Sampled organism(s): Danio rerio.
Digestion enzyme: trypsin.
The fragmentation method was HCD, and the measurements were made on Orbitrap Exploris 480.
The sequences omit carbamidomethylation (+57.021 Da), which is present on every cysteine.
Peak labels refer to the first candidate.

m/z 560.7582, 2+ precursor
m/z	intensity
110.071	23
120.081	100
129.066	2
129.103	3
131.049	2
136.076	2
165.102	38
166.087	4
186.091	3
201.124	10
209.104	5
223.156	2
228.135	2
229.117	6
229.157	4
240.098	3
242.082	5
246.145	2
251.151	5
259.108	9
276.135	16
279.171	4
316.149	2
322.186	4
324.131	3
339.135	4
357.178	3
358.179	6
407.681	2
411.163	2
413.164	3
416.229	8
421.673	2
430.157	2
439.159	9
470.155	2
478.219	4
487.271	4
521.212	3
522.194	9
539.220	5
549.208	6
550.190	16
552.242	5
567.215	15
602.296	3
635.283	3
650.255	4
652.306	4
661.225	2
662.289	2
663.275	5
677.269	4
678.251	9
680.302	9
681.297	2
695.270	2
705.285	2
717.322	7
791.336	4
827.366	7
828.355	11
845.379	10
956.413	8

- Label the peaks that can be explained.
  m/z 166.087: y1 +F
m/z 279.171: y2 +I
m/z 416.229: y3 +H
m/z 487.271: y4 +A
m/z 602.296: y5 +D
m/z 717.322: y6 +D
m/z 845.379: y7 +Q
m/z 276.135: b2 +FQ
m/z 705.285: b6
m/z 421.673: b7^2 +H
m/z 478.219: b8^2 +I
m/z 827.366: y7-H2O
m/z 828.355: y7-NH3
m/z 956.413: y8-NH3
m/z 259.108: b2-NH3
m/z 413.164: b7-NH3^2
m/z 552.242: parent-NH3^2
m/z 209.104: internal-AH
m/z 223.156: internal-HI-CO
m/z 251.151: internal-HI
m/z 322.186: internal-AHI
m/z 324.131: internal-DAH
m/z 430.157: internal-QDDA
m/z 439.159: internal-DDAH
m/z 110.071: imm(H)
m/z 120.081: imm(F)

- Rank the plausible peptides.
  FQQDDAHIF (prob. 99%)

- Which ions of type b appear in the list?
  b2, b6, b7 and b8.

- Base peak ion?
  m/z 120.081 is identified as imm(F), representing the immonium ion of phenylalanine.